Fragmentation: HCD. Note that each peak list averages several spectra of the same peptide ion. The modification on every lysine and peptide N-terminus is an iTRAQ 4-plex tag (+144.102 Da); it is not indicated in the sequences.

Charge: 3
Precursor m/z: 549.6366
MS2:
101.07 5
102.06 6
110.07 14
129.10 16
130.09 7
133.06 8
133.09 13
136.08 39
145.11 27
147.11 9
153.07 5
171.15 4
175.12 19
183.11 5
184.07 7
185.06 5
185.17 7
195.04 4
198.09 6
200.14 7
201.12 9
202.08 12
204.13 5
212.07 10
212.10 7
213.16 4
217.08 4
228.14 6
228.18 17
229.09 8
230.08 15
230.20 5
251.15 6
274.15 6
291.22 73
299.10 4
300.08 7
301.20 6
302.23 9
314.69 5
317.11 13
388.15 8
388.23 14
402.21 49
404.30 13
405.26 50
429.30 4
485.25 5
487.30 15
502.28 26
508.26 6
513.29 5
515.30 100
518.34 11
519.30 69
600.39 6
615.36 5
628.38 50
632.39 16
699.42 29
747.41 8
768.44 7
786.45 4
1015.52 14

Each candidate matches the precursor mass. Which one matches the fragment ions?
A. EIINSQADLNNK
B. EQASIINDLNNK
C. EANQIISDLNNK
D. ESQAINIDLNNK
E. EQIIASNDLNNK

E - EQIIASNDLNNK. Matched b and y ions: 7 for A, 9 for B, 7 for C, 7 for D and 12 for E.

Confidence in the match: 0.99
Peak labels:
imm. Q	101.07
imm. E	102.06
intact tag	145.11
internal SN-H2O	184.07
internal LN-CO	200.14
internal SN	202.08
internal LN	228.14
internal NN	229.09
internal ND	230.08
b1	274.15
y1	291.22
internal SND-H2O	299.10
internal SND	317.11
internal ASND	388.15
y2-NH3	388.23
b2	402.21
y2	405.26
a3	487.30
y3-NH3	502.28
b3	515.30
y3	519.30
a4	600.39
y4-NH3	615.36
b4	628.38
y4	632.39
b5	699.42
y5	747.41
b6-H2O	768.44
b6	786.45
b8	1015.52